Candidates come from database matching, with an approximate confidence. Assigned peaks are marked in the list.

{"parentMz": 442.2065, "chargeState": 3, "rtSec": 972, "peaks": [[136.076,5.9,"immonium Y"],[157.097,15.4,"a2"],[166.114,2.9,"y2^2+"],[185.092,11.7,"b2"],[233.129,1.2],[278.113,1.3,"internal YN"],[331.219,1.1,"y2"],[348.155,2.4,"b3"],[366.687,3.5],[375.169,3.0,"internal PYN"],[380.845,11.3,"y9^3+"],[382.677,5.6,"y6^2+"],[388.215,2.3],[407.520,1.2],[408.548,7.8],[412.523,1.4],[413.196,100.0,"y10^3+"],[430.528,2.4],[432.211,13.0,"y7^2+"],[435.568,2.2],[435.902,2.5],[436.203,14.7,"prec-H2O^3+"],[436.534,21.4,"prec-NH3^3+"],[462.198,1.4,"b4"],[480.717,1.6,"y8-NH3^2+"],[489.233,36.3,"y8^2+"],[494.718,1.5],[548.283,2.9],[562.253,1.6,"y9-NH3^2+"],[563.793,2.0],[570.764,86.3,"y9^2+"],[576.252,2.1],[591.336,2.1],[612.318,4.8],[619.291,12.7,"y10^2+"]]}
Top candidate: SPYNVC[Carbamidomethyl]SGERR
How sure: 99%
Lower-ranked matches: none close
Modified residues: carbamidomethylation on C6
Chemical formula: C53H85N19O19S
Monoisotopic mass: 1323.5990 Da
Share of listed intensity explained: 90%

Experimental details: Sample conditions: run type: standard. The experiment used HCD for fragmentation. No biological sample was used; the peptides were synthesised.